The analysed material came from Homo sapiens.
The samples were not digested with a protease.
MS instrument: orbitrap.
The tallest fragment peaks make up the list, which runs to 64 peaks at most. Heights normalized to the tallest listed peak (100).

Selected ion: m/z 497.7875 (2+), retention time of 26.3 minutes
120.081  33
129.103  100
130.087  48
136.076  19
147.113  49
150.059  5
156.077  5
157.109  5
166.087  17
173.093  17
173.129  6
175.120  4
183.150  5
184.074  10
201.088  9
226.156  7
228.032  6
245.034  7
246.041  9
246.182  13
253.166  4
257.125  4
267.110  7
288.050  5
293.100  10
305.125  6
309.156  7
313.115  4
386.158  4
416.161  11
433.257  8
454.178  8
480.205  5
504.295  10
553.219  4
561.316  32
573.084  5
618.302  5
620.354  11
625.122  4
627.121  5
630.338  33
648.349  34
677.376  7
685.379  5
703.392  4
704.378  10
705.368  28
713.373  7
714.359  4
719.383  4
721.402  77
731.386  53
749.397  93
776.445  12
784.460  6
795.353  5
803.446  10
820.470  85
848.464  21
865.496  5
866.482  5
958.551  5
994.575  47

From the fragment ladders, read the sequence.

The precursor at m/z 497.7875 with charge 2+ has a neutral mass of 993.560 Da.

We read the b series from the N-terminus, starting from a proton (1.007):
b? 433.257: +432.250 = an unread stretch
b? 504.295: +71.038 = A
b? 561.316: +57.021 = G
b? 648.349: +87.033 = S
b? 749.397: +101.048 = T
b? 848.464: +99.067 = V
Whole peptide (MH+, less water) minus the last b ion: 128.09 = K

The steps fix [432.250 Da]AGSTVK, where a mass stands for residues that they leave open.

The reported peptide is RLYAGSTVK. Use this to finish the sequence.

432.250 = RLY (calculated 432.249)
Its calculated mass is 993.561 Da, and the precursor gives 993.560.

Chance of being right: 0.99
Peak identities: 129.103 y1-H2O, 130.087 y1-NH3, 136.076 imm. Y, 147.113 y1, 246.182 y2, 253.166 b2-NH3, 433.257 b3, 504.295 b4, 561.316 b5, 620.354 a6, 630.338 b6-H2O, 648.349 b6, 721.402 a7, 731.386 b7-H2O, 749.397 b7, 820.470 a8, 848.464 b8, 994.575 prec